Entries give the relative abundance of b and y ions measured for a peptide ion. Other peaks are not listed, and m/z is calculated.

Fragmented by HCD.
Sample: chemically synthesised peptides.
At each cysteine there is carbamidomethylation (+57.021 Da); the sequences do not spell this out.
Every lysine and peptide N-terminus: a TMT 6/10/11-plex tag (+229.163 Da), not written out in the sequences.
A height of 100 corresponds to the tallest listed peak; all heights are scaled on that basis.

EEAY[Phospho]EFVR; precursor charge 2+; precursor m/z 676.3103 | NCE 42
- 175.119 | 100 [y1];
- 274.187 | 18 [y2];
- 359.213 | 29 [b1];
- 421.256 | 25 [y3];
- 488.255 | 34 [b2];
- 550.298 | 5 [y4];
- 559.292 | 47 [b3];
- 793.328 | 3 [y5];
- 802.322 | 25 [b4];
- 864.365 | 13 [y6];
- 931.365 | 39 [b5];
- 993.408 | 3 [y7];
- 1078.433 | 9 [b6]

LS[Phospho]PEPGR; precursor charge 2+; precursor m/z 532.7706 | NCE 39
- 175.119 | 43 [y1];
- 232.140 | 3 [y2];
- 329.193 | 100 [y3];
- 343.254 | 18 [b1];
- 510.253 | 6 [b2];
- 555.289 | 50 [y5];
- 736.348 | 8 [b4]

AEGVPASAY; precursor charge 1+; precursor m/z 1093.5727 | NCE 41
- 182.081 | 5 [y1];
- 253.118 | 2 [y2];
- 301.207 | 21 [b1];
- 430.250 | 56 [b2];
- 487.271 | 100 [b3];
- 508.240 | 1 [y5];
- 586.340 | 19 [b4];
- 683.393 | 2 [b5];
- 754.430 | 2 [b6]

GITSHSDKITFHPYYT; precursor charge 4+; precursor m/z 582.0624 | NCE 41
- 120.066 | 18 [y1];
- 283.129 | 25 [y2];
- 287.192 | 16 [b1];
- 363.211 | 25 [b5^2+];
- 400.276 | 40 [b2];
- 406.727 | 19 [b6^2+];
- 428.915 | 91 [b8^3+];
- 464.240 | 33 [b7^2+];
- 466.610 | 70 [b9^3+];
- 500.293 | 54 [b10^3+];
- 501.323 | 51 [b3];
- 549.315 | 46 [b11^3+];
- 588.355 | 100 [b4];
- 595.002 | 19 [b12^3+];
- 642.869 | 39 [b8^2+];
- 699.411 | 28 [b9^2+];
- 725.414 | 11 [b5];
- 749.935 | 42 [b10^2+];
- 823.469 | 35 [b11^2+];
- 927.473 | 11 [b7]

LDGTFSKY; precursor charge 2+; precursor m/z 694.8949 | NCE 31
- 182.081 | 5 [y1];
- 343.254 | 30 [b1];
- 458.281 | 100 [b2];
- 515.303 | 9 [b3];
- 539.339 | 17 [y2];
- 604.358 | 41 [b7^2+];
- 616.350 | 21 [b4];
- 626.371 | 20 [y3];
- 763.419 | 18 [b5];
- 773.440 | 18 [y4];
- 850.451 | 13 [b6];
- 874.487 | 9 [y5];
- 931.509 | 95 [y6];
- 1046.536 | 53 [y7]

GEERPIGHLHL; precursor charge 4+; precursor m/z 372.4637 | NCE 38
- 132.102 | 26 [y1];
- 260.156 | 5 [y4^2+];
- 269.161 | 77 [y2];
- 287.192 | 43 [b1];
- 351.193 | 100 [b4^2+];
- 382.245 | 10 [y3];
- 399.719 | 33 [b5^2+];
- 416.234 | 59 [b2];
- 456.261 | 16 [b6^2+];
- 471.785 | 6 [y8^2+];
- 484.772 | 73 [b7^2+];
- 519.304 | 3 [y4];
- 545.277 | 35 [b3];
- 553.301 | 80 [b8^2+];
- 576.325 | 6 [y5];
- 609.843 | 5 [b9^2+];
- 689.409 | 3 [y6];
- 701.378 | 5 [b4];
- 968.536 | 9 [b7]

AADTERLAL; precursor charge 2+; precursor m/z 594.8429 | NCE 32
- 132.102 | 6 [y1];
- 203.139 | 14 [y2];
- 301.207 | 21 [b1];
- 372.244 | 10 [b2];
- 437.235 | 57 [b6^2+];
- 472.324 | 23 [y4];
- 487.271 | 100 [b3];
- 493.777 | 14 [b7^2+];
- 529.296 | 36 [b8^2+];
- 588.319 | 23 [b4];
- 601.367 | 4 [y5];
- 702.414 | 80 [y6];
- 717.362 | 24 [b5];
- 817.441 | 7 [y7];
- 888.479 | 21 [y8]

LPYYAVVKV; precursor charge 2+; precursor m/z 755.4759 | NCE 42
- 343.254 | 100 [b1];
- 440.307 | 58 [b2];
- 475.344 | 48 [y2];
- 574.413 | 43 [y3];
- 603.370 | 12 [b3];
- 673.481 | 17 [y4];
- 744.518 | 18 [y5];
- 766.434 | 12 [b4];
- 837.471 | 16 [b5];
- 907.581 | 10 [y6];
- 936.539 | 9 [b6];
- 1035.608 | 2 [b7];
- 1070.645 | 4 [y7];
- 1167.698 | 15 [y8]

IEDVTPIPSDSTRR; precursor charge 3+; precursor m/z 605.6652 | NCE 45
- 175.119 | 35 [y1];
- 260.154 | 11 [y4^2+];
- 331.220 | 1 [y2];
- 343.254 | 14 [b1];
- 409.709 | 11 [y7^2+];
- 472.297 | 13 [b2];
- 519.300 | 4 [y4];
- 587.324 | 100 [b3];
- 686.392 | 26 [b4];
- 721.359 | 1 [y6];
- 787.440 | 16 [b5];
- 818.411 | 3 [y7]

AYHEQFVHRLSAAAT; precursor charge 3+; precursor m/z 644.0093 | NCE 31
- 120.066 | 59 [y1];
- 191.103 | 24 [y2];
- 301.168 | 35 [b3^2+];
- 301.207 | 12 [b1];
- 365.690 | 35 [b4^2+];
- 429.719 | 100 [b5^2+];
- 464.271 | 29 [b2];
- 503.253 | 35 [b6^2+];
- 533.293 | 29 [y6];
- 552.787 | 12 [b7^2+];
- 600.828 | 18 [y11^2+];
- 601.330 | 41 [b3];
- 621.317 | 6 [b8^2+];
- 689.394 | 12 [y7];
- 699.367 | 6 [b9^2+];
- 730.372 | 35 [b4];
- 799.425 | 12 [b11^2+];
- 826.453 | 41 [y8];
- 834.944 | 29 [b12^2+];
- 858.431 | 6 [b5];
- 870.463 | 47 [b13^2+];
- 905.981 | 18 [b14^2+];
- 925.521 | 18 [y9];
- 1072.590 | 18 [y10]

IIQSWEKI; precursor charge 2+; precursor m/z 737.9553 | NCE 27
- 343.254 | 100 [b1];
- 456.338 | 69 [b2];
- 489.360 | 46 [y2];
- 584.397 | 37 [b3];
- 618.402 | 24 [y3];
- 671.429 | 28 [b4];
- 672.408 | 93 [b7^2+];
- 804.482 | 19 [y4];
- 857.508 | 10 [b5];
- 891.514 | 40 [y5];
- 986.551 | 29 [b6];
- 1019.572 | 34 [y6];
- 1132.656 | 51 [y7]

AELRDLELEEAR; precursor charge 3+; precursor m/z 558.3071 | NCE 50
- 175.119 | 100 [y1];
- 246.156 | 95 [y2];
- 301.207 | 46 [b1];
- 350.221 | 8 [b4^2+];
- 375.199 | 21 [y3];
- 407.735 | 34 [b5^2+];
- 430.250 | 92 [b2];
- 464.277 | 7 [b6^2+];
- 504.241 | 12 [y4];
- 528.798 | 31 [b7^2+];
- 543.334 | 21 [b3];
- 617.325 | 21 [y5];
- 622.336 | 2 [y10^2+];
- 649.861 | 3 [b9^2+];
- 699.435 | 1 [b4];
- 714.383 | 1 [b10^2+];
- 746.368 | 11 [y6];
- 814.462 | 2 [b5];
- 859.452 | 13 [y7];
- 927.546 | 1 [b6];
- 974.479 | 8 [y8];
- 1056.589 | 3 [b7];
- 1243.664 | 2 [y10]

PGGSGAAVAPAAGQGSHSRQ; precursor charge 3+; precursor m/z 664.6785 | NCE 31
- 264.138 | 1 [y4^2+];
- 303.178 | 2 [y2];
- 336.165 | 3 [y6^2+];
- 390.210 | 7 [y3];
- 400.194 | 2 [y7^2+];
- 428.705 | 8 [y8^2+];
- 464.223 | 14 [y9^2+];
- 499.742 | 6 [y10^2+];
- 527.268 | 5 [y4];
- 528.298 | 1 [b4];
- 548.268 | 100 [y11^2+];
- 583.787 | 23 [y12^2+];
- 585.319 | 7 [b5];
- 614.300 | 4 [y5];
- 656.357 | 27 [b6];
- 671.322 | 18 [y6];
- 727.394 | 93 [b7];
- 799.381 | 7 [y7];
- 826.462 | 45 [b8];
- 856.402 | 27 [y8];
- 897.499 | 59 [b9];
- 927.439 | 17 [y9];
- 998.476 | 11 [y10];
- 1065.589 | 3 [b11];
- 1095.529 | 60 [y11];
- 1136.626 | 1 [b12];
- 1166.566 | 10 [y12]

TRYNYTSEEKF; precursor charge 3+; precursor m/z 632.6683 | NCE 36
- 166.086 | 6 [y1];
- 244.163 | 17 [b2^2+];
- 331.218 | 5 [b1];
- 382.716 | 17 [b4^2+];
- 464.248 | 10 [b5^2+];
- 487.319 | 10 [b2];
- 514.772 | 15 [b6^2+];
- 523.344 | 60 [y2];
- 558.288 | 14 [b7^2+];
- 622.809 | 39 [b8^2+];
- 623.811 | 4 [y8^2+];
- 650.382 | 7 [b3];
- 652.387 | 60 [y3];
- 687.330 | 40 [b9^2+];
- 764.425 | 14 [b4];
- 781.429 | 39 [y4];
- 783.393 | 7 [y10^2+];
- 868.461 | 100 [y5];
- 927.489 | 8 [b5];
- 969.509 | 44 [y6];
- 1028.536 | 7 [b6];
- 1115.568 | 8 [b7];
- 1132.572 | 12 [y7];
- 1244.611 | 17 [b8];
- 1246.615 | 8 [y8];
- 1373.653 | 22 [b9];
- 1409.679 | 6 [y9]